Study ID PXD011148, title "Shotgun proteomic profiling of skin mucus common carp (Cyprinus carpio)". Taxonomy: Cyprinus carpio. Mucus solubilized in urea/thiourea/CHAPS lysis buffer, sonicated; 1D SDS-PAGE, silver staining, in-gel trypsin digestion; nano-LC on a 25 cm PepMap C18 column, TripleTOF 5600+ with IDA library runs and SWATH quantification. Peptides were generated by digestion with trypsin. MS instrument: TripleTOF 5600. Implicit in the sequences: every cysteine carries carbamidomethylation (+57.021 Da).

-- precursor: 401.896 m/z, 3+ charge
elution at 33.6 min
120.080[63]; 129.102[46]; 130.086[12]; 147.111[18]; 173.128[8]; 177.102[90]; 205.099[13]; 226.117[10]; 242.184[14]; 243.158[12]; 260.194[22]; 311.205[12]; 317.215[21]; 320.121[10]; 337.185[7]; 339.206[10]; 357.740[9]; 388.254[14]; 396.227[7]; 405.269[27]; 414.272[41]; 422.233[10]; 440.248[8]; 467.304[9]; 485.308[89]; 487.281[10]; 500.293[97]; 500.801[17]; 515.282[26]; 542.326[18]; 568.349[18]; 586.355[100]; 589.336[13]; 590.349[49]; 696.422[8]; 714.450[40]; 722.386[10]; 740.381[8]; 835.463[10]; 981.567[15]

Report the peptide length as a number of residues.
12 amino acid residues.

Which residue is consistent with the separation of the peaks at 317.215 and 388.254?
The observed gap, 71.039, agrees with the residue mass of alanine (A), 71.037.

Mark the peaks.
m/z 147.111: y1
m/z 260.194: y2
m/z 317.215: y3
m/z 388.254: y4
m/z 485.308: y5
m/z 243.158: y5 2+
m/z 586.355: y6
m/z 714.450: y7
m/z 414.272: y8 2+
m/z 500.293: y10 2+
m/z 205.099: b2
m/z 129.102: y1-H2O
m/z 130.086: y1-NH3
m/z 242.184: y2-H2O
m/z 568.349: y6-H2O
m/z 405.269: y8-H2O 2+
m/z 981.567: y10-H2O
m/z 177.102: a2
m/z 396.227: precursor-NH3 3+
m/z 226.117: int PAG
m/z 320.121: int FGD
m/z 120.080: F immonium

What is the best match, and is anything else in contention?
GFGDLKTPAGLK (99%)

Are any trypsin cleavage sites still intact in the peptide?
1, after K6.

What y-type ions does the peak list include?
y1, y2, y3, y4, y5, y6, y7, y8 and y10.